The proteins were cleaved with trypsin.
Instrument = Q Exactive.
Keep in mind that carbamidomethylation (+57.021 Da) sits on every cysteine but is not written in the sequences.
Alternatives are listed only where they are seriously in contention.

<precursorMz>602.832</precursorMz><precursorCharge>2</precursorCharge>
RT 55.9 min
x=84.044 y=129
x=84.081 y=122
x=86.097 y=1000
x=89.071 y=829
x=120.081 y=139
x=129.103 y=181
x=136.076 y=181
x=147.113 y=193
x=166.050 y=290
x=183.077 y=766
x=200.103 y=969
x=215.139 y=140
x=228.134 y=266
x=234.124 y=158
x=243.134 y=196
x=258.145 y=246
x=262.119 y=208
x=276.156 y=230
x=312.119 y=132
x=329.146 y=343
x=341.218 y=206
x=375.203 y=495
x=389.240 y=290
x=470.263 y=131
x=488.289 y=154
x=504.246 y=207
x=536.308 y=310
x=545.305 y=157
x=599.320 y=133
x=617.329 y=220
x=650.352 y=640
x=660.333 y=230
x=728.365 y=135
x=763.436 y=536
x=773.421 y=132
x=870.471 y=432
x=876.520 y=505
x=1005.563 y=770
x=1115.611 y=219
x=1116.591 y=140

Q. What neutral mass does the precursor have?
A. Subtract 1.00728 from the m/z and multiply the result by 2: 1203.649 Da.

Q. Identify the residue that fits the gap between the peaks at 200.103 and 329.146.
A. A difference of 129.043 is observed; it matches glutamate (E), residue mass 129.043.

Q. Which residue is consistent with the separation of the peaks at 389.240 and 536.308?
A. The match is phenylalanine (F): gap 147.068, residue mass 147.068.

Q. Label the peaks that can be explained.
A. 147.113 is y1+ +K; 276.156 is y2+ +E; 389.240 is y3+ +I; 536.308 is y4+ +F; 650.352 is y5+ +N; 763.436 is y6+ +I; 876.520 is y7+ +L; 1005.563 is y8+ +E; 200.103 is b2+ +AQ; 329.146 is b3+ +E; 129.103 is y1-H2O+; 258.145 is y2-H2O+; 1115.611 is y9-H2O+; 1116.591 is y9-NH3+; 183.077 is b2-NH3+; 312.119 is b3-NH3+; 215.139 is int(EL-CO); 228.134 is int(IN); 234.124 is int(NF-CO); 243.134 is int(EL); 262.119 is int(NF); 341.218 is int(LIN); 375.203 is int(INF); 470.263 is int(ELIN); 488.289 is int(LINF); 504.246 is int(NFIE); 84.044 is Imm-E-H2O; 84.081 is Imm-K-NH3; 86.097 is Imm-L/I; 120.081 is Imm-F

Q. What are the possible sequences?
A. AQELINFIEK, probability 99%

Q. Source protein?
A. M18 family aminopeptidase (apeB, A0A0B7GVI8, Treponema phagedenis), residues 4 to 13.

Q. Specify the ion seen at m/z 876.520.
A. m/z 876.520 represents y7+, namely the last 7 residues (LINFIEK), charge 1+.

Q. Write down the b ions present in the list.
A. b2 and b3.

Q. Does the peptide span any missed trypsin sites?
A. No missed sites.